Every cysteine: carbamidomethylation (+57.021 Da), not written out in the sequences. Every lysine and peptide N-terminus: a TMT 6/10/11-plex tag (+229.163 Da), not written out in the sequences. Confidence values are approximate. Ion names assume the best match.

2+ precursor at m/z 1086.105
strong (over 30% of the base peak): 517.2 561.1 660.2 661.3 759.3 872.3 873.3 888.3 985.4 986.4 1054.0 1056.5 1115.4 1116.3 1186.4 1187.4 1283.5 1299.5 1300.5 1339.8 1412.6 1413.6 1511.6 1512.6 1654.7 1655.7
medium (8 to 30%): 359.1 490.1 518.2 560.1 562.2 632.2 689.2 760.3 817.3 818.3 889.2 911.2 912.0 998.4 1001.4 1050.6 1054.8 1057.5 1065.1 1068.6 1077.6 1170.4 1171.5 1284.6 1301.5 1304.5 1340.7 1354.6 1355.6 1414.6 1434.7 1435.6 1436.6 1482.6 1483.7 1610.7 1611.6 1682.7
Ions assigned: y5 (517.2) | y6 +D (632.2) | y7 +G (689.2) | y8 +Q (817.3) | y9 +A (888.3) | y10 +L (1001.4) | y11 +N (1115.4) | y12 +A (1186.4) | y13 +L (1299.5) | y14 +L (1412.6) | y15 +V (1511.6) | y16 +V (1610.7) | b1 +E (359.1) | b2 +M (490.1) | b3 +A (561.1) | b4 +V (660.2) | b5 +V (759.3) | b6 +L (872.3) | b7 +L (985.4) | b8 +A (1056.5) | b9 +N (1170.4) | b10 +L (1283.5) | b11 +A (1354.6) | b12 +Q (1482.6) | b14 +GD (1654.7) | y5 iso1 (518.2) | b3 iso1 (562.2) | b4 iso1 (661.3) | b5 iso1 (760.3) | y8 iso1 (818.3) | b6 iso1 (873.3) | y9 iso1 (889.2) | b7 iso1 (986.4) | b8 iso1 (1057.5) | y11 iso1 (1116.3) | b9 iso1 (1171.5) | y12 iso1 (1187.4) | b10 iso1 (1284.6) | y13 iso1 (1300.5) | y14 iso1 (1413.6) | b12 iso1 (1483.7) | y16 iso1 (1611.6) | b14 iso1 (1655.7)
Proposed peptides:
1. EMAVVLLANLAQGDSLAAR (0.90)
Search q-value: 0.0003
Protein: AT-rich interactive domain-containing protein 1A (ARID1A, O14497)
Position in protein: 2165-2183
Taxon: Homo sapiens

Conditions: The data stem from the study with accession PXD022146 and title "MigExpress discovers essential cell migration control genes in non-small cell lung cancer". Sample from Homo sapiens. Experimental condition: material: cultured cells (cell lysate); medium: RPMI with 10% FBS. Cleavage enzyme: trypsin. For these measurements the instrument was Orbitrap Fusion Lumos and fragmentation was done by CID. MS2 resolution: low (0.5 m/z tolerance).